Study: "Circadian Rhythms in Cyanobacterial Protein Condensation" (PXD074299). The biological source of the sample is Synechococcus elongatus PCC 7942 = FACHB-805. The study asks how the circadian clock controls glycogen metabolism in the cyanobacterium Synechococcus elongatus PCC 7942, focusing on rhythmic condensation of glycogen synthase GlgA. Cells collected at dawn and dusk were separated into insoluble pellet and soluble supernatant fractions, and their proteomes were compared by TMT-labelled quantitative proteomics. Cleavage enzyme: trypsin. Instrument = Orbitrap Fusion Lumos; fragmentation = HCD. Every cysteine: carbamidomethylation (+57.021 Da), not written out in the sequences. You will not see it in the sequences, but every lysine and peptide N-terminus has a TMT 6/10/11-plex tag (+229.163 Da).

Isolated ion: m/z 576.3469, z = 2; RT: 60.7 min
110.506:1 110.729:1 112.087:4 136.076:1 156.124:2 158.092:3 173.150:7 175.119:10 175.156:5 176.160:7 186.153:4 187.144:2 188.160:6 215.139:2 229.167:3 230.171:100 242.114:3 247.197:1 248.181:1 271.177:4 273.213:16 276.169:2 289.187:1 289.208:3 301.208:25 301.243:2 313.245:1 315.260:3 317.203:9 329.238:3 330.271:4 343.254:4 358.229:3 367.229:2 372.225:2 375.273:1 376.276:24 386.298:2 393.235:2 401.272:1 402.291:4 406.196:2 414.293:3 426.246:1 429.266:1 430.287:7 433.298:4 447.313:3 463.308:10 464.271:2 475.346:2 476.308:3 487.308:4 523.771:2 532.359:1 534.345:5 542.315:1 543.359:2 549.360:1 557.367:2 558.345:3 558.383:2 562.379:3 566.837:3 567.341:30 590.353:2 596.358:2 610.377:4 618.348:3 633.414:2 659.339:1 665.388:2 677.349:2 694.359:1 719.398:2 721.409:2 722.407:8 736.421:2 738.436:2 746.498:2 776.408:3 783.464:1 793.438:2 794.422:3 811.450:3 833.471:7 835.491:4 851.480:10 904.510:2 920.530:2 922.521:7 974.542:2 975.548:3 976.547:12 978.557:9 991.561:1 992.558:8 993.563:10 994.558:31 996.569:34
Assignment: SIGMTGK 0.99
Elemental formula: C44[13C]8H92N10[15N]2O14S
Monoisotopic mass: 1150.6786 Da
Precursor error: +0.6 ppm
Matched intensity: 37%
Organism: Synechococcus elongatus
Precursor neutral mass: 1150.679 Da
Stretches of unproven order: none
Assigned peaks: 230.171 -> tag ion, 289.208 -> a1, 317.203 -> b1, 376.276 -> y1, 402.291 -> a2, 430.287 -> b2, 433.298 -> y2, 487.308 -> b3, 534.345 -> y3, 567.341 -> p-H2O++, 590.353 -> a4, 618.348 -> b4, 665.388 -> y4, 719.398 -> b5, 722.407 -> y5, 835.491 -> y6